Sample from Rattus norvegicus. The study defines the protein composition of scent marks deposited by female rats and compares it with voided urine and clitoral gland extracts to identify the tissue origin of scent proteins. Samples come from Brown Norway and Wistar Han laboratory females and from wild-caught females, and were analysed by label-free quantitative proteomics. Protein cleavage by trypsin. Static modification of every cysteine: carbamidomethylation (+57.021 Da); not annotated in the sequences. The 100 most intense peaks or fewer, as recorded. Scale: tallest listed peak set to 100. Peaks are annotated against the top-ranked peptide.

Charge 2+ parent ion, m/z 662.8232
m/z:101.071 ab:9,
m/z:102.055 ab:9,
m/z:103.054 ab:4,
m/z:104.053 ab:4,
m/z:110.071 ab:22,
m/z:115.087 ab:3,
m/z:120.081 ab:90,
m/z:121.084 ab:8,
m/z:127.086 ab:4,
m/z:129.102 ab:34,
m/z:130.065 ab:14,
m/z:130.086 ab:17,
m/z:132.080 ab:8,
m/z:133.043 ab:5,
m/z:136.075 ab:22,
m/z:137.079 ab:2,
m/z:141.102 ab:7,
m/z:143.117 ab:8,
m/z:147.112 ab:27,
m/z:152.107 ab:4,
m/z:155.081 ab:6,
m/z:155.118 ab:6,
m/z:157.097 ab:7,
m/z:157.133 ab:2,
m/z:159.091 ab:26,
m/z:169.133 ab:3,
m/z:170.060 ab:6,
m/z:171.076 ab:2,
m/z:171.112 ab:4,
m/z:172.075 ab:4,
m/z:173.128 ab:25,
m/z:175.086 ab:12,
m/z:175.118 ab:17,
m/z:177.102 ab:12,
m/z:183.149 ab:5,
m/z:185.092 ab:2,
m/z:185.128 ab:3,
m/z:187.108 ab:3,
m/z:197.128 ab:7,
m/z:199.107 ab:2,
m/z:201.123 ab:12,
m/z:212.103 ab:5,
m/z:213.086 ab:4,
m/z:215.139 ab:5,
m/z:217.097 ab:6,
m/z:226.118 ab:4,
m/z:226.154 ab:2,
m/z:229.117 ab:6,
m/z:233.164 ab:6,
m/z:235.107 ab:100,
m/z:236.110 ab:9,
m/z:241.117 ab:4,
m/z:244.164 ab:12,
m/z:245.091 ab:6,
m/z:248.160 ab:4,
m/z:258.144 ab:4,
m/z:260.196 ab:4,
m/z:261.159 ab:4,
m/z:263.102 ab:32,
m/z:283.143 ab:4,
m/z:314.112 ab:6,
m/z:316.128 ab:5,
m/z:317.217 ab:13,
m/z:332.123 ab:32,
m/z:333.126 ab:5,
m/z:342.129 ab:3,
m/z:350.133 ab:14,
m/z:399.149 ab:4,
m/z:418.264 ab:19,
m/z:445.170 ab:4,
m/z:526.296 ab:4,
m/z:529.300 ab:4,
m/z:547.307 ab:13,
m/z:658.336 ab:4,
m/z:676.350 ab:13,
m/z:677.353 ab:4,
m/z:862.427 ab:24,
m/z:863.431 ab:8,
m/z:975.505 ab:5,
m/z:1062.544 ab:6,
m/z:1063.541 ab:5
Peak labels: 147.112: y1, 260.196: y2, 317.217: y3, 418.264: y4, 547.307: y5, 676.350: y6, 862.427: y7, 975.505: y8, 1062.544: y9, 263.102: b2, 350.133: b3, 129.102: y1-18, 130.086: y1-17, 529.300: y5-18, 658.336: y6-18, 245.091: b2-18, 332.123: b3-18, 235.107: a2, 143.117: GL-28 internal, 171.112: GL internal, 173.128: SI-28 internal, 201.123: SI internal, 316.128: WE internal, 445.170: WEE internal, 102.055: imm(E), 120.081: imm(F), 159.091: imm(W), 121.084: imm(F)+i, 236.110: a2+i, 333.126: b3-18+i, 677.353: y6+i, 863.431: y7+i, 1063.541: y9+i
Matches:
#1 DFSIWEETGLK: 0.99
Molecular formula: C61H89N13O20 | Theoretical neutral mass: 1323.6347 Da | Precursor mass error: -2.1 ppm | Intensity explained: 67% | Protein: Apolipoprotein B-100 (Apob, Q7TMA5) | Neutral mass: 1323.632 Da | Residues the ladder does not order: D1-F2